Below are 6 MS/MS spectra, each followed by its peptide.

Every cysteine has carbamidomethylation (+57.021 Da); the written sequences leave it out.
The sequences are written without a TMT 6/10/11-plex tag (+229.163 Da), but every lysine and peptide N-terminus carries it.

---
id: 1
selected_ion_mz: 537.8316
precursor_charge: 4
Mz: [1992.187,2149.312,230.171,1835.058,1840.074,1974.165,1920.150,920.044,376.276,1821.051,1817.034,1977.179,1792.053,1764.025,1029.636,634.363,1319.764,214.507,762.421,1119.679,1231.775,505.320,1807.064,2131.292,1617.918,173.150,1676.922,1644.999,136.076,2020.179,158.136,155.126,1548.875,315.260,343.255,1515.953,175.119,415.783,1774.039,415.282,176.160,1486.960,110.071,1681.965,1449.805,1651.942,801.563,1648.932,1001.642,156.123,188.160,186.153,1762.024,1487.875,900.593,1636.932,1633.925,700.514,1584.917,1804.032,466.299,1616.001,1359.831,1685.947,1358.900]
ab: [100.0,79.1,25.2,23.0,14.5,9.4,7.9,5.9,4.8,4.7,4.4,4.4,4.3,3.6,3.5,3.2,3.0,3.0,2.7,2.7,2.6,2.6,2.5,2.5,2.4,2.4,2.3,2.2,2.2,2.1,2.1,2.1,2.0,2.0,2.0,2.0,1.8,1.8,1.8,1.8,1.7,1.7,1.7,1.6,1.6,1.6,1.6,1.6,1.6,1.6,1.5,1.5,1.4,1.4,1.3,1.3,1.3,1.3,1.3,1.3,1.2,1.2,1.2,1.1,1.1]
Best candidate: LKEAEKQEEK [fairly confident, 90%]
Measured neutral mass: 2147.297 Da
Order not shown by the fragments: none
Ion assignments:
230.171	whole tag
315.260	a1
343.255	b1
376.276	y1
415.282	b3++
415.783	b3++ isotope
505.320	y2
634.363	y3
700.514	b2
762.421	y4
801.563	a3
900.593	b4
1001.642	a5
1029.636	b5
1119.679	y5
1319.764	y7

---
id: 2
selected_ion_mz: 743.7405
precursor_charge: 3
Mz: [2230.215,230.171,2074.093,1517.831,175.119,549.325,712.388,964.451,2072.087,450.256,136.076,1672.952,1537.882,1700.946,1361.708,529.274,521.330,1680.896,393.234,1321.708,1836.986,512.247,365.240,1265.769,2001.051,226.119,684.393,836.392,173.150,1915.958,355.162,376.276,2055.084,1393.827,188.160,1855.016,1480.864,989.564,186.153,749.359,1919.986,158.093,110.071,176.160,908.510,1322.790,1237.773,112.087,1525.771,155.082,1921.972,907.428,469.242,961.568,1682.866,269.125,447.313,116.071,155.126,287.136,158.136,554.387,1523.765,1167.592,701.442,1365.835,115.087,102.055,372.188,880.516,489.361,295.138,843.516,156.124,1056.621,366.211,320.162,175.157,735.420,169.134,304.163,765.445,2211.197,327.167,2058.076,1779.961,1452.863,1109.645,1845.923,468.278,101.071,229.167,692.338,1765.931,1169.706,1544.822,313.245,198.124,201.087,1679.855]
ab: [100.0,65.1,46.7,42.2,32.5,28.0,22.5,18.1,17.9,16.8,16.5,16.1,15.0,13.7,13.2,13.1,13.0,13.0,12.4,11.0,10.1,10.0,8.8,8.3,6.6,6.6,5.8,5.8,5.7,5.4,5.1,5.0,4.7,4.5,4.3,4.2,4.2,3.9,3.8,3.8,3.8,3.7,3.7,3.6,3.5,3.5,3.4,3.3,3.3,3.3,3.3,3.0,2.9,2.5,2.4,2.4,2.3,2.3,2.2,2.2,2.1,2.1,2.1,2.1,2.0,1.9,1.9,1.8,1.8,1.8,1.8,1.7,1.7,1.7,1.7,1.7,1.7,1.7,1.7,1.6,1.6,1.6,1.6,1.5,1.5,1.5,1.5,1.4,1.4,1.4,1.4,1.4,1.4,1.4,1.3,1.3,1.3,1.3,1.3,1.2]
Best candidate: YGVYPVKGASGYPGAER [confident, 99%]
Protein match: Zinc finger protein 738 (ZNF738, Q8NE65)
Residues: 6-22
Protein's organism: Homo sapiens
Measured neutral mass: 2228.200 Da
Order not shown by the fragments: P5-V6, P13-G14
Ion assignments:
102.055	immonium E
112.087	immonium R-NH3
136.076	immonium Y
155.082	int PG
158.093	y1-NH3
175.119	y1
201.087	int AE
226.119	int PGA
230.171	whole tag
287.136	y2-NH3
304.163	y2
320.162	int GVY
355.162	int PGAE
365.240	a1
393.234	b1
450.256	b2
512.247	y5-NH3
521.330	a3
529.274	y5
549.325	b3
554.387	int PVK
684.393	a4
692.338	y6
712.388	b4
749.359	y7
836.392	y8
880.516	a6
907.428	y9
908.510	b6
964.451	y10
1237.773	a7
1265.769	b7
1321.708	y11
1322.790	b8
1365.835	a9
1393.827	b9
1452.863	a10
1480.864	b10
1517.831	y13
1537.882	b11
1672.952	a12
1680.896	y14
1700.946	b12
1779.961	y15
1836.986	y16
1855.016	b14
2055.084	b16

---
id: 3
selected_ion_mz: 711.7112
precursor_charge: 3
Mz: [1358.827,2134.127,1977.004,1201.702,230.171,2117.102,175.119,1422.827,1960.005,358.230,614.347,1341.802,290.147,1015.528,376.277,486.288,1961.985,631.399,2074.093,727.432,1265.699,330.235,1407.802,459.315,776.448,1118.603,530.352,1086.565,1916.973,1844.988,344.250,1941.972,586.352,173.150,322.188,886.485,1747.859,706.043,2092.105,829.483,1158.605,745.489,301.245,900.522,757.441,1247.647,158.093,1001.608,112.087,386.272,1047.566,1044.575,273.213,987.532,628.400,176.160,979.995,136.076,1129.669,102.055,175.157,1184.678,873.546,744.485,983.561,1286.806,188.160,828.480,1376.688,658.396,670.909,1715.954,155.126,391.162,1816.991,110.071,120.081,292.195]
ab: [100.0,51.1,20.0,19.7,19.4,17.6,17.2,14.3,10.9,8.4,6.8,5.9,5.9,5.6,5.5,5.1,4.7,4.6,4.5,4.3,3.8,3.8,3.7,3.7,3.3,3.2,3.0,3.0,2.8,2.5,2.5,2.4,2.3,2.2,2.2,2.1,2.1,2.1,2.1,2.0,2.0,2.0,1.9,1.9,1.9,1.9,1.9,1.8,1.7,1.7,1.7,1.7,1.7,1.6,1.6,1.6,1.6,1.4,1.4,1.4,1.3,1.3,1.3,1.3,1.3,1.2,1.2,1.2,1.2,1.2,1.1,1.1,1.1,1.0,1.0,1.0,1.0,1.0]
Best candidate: RLEEEEAAAEKEDR [fairly confident, 90%]
Protein match: 28S rRNA (uridine-N(3))-methyltransferase (SPOUT1, Q5T280)
Residues: 56-69
Protein's organism: Homo sapiens
Measured neutral mass: 2132.112 Da
Order not shown by the fragments: L2-E3, A8-E10, K11-E12
Ion assignments:
102.055	immonium E
112.087	immonium R-NH3
158.093	y1-NH3
175.119	y1
230.171	whole tag
290.147	y2
386.272	b1
628.400	b3
706.043	parent-NH3+++
757.441	b4
776.448	y4
886.485	b5
987.532	a6
1015.528	b6
1047.566	y7
1086.565	b7
1118.603	y8
1247.647	y9
1376.688	y10
1747.859	y13
1941.972	b13-NH3

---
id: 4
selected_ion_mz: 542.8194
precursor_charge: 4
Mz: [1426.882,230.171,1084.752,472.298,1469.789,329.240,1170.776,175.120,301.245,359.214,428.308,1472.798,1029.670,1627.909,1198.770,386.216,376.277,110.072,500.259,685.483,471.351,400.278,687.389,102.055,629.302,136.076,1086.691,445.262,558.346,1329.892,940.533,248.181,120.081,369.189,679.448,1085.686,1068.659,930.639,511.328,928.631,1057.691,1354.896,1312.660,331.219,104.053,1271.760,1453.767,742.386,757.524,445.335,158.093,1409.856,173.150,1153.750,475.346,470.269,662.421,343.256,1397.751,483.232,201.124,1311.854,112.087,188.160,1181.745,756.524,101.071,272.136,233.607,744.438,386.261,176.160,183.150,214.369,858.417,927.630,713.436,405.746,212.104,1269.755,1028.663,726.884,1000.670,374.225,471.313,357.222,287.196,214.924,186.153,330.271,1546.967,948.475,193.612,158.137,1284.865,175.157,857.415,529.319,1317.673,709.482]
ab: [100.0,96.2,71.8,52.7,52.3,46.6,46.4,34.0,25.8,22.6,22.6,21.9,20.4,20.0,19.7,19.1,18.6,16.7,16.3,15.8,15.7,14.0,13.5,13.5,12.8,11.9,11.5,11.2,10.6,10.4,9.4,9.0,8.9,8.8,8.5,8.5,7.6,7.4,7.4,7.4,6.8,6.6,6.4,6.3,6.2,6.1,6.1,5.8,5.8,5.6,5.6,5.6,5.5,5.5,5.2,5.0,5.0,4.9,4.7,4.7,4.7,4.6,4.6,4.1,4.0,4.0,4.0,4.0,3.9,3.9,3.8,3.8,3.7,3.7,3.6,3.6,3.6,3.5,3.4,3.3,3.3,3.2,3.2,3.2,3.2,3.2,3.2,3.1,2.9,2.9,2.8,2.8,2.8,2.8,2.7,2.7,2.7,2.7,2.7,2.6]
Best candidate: RKGVEGLIDIENPNR [confident, 99%]
Protein match: 28 kDa heat- and acid-stable phosphoprotein (PDAP1, Q13442)
Residues: 74-88
Protein's organism: Homo sapiens
Measured neutral mass: 2167.248 Da
Order not shown by the fragments: R1-E5, P13-N14
Ion assignments:
102.055	immonium E
112.087	immonium R-NH3
158.093	y1-NH3
175.120	y1
193.612	y3++
230.171	whole tag
272.136	y2-NH3
369.189	y3-NH3
386.216	y3
483.232	y4-NH3
500.259	y4
629.302	y5
742.386	y6
857.415	y7
1000.670	a5
1028.663	b5
1057.691	a6
1068.659	b6-NH3
1085.686	b6
1086.691	b6 isotope
1170.776	a7
1181.745	b7-NH3
1198.770	b7
1311.854	b8
1409.856	b9-NH3
1426.882	b9

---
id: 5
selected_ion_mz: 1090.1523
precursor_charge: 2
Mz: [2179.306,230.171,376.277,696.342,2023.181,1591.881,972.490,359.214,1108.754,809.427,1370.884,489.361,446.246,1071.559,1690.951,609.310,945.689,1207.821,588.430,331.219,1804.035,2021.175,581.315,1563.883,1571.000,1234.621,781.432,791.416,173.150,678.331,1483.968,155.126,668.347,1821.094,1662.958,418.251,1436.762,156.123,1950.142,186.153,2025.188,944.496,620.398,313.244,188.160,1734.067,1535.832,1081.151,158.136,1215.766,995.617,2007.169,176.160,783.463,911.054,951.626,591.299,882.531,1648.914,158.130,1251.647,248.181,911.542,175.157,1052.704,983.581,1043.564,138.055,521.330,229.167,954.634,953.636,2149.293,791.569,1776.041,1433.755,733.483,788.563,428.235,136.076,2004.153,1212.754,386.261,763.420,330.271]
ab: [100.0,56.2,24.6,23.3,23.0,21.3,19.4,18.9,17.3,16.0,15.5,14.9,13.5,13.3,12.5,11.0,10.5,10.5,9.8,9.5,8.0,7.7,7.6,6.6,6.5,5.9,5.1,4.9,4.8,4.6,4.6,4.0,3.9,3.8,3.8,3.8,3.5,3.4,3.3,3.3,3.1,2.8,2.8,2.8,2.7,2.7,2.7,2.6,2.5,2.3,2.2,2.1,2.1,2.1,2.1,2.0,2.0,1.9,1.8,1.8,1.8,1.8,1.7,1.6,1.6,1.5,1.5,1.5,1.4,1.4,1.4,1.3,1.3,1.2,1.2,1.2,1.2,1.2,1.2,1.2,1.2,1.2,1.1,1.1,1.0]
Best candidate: ESYSIYVYKVLK [confident, 99%]
Measured neutral mass: 2178.290 Da
Order not shown by the fragments: none
Ion assignments:
136.076	immonium Y
230.171	whole tag
331.219	a1
359.214	b1
376.277	y1
418.251	a2
428.235	b2-H2O
446.246	b2
489.361	y2
521.330	int YK
581.315	a3
588.430	y3
591.299	b3-H2O
609.310	b3
620.398	int VYK
668.347	a4
678.331	b4-H2O
696.342	b4
733.483	int YKVL
781.432	a5
783.463	int YVYK
791.416	b5-H2O
809.427	b5
911.054	y11++
944.496	a6
945.689	y4
972.490	b6
1043.564	a7
1071.559	b7
1081.151	parent-H2O++
1108.754	y5
1207.821	y6
1234.621	b8
1370.884	y7
1483.968	y8
1563.883	a9
1571.000	y9
1591.881	b9
1662.958	a10
1690.951	b10
1734.067	y10
1776.041	a11
1804.035	b11
1821.094	y11
2179.306	parent

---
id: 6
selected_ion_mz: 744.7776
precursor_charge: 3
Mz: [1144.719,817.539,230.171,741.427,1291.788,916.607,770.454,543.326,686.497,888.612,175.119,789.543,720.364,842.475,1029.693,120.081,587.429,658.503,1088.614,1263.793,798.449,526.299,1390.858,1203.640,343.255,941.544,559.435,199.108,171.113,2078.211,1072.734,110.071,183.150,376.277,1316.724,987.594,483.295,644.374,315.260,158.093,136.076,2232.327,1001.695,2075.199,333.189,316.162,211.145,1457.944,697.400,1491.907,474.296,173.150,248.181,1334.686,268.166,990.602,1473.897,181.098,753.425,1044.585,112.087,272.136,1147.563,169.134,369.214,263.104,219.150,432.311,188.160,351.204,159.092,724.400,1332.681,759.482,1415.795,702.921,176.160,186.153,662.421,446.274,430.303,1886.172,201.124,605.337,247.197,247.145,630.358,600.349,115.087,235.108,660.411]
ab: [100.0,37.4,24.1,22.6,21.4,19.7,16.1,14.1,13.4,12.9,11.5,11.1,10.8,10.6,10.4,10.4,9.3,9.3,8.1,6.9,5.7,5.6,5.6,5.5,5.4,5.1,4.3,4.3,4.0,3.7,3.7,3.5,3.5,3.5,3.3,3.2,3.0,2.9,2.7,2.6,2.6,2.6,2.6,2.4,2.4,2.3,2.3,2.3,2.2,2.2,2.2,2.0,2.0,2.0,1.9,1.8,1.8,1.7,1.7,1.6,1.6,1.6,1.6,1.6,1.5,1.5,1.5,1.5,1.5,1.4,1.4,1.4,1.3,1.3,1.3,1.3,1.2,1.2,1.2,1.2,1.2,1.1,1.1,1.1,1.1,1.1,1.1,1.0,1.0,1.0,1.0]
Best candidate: KVMVLDFVTPTPLGTR [confident, 99%]
Protein match: Thioredoxin reductase 1, cytoplasmic (TXNRD1, Q16881)
Residues: 187-202
Protein's organism: Homo sapiens
Measured neutral mass: 2231.311 Da
Order not shown by the fragments: G14-T15
Ion assignments:
112.087	immonium R-NH3
120.081	immonium F
158.093	y1-NH3
171.113	int LG
175.119	y1
181.098	int TP-H2O
183.150	int PL-CO
199.108	int TP
201.124	int VT
211.145	int PL
219.150	int FV-CO
230.171	whole tag
235.108	int DF-CO
247.145	int FV
263.104	int DF
268.166	int PLG
316.162	y3-NH3
333.189	y3
369.214	int TPLG
446.274	y4
526.299	y5-NH3
543.326	y5
559.435	a1
587.429	b1
644.374	y6
658.503	a2
686.497	b2
724.400	y7-NH3
741.427	y7
789.543	a3
817.539	b3
842.475	y8
888.612	a4
916.607	b4
941.544	y9
1001.695	a5
1029.693	b5
1088.614	y10
1144.719	b6
1203.640	y11
1263.793	a7
1291.788	b7
1316.724	y12
1390.858	b8
1415.795	y13
1473.897	b9-H2O
1491.907	b9
2232.327	parent

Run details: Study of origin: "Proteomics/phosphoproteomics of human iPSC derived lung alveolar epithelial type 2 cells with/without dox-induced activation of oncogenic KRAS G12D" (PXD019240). The analysed material came from Homo sapiens. The proteins had been digested by trypsin. Recorded on Q Exactive HF-X. Fragment peaks have been charge-reduced to 1+ wherever their charge could be determined.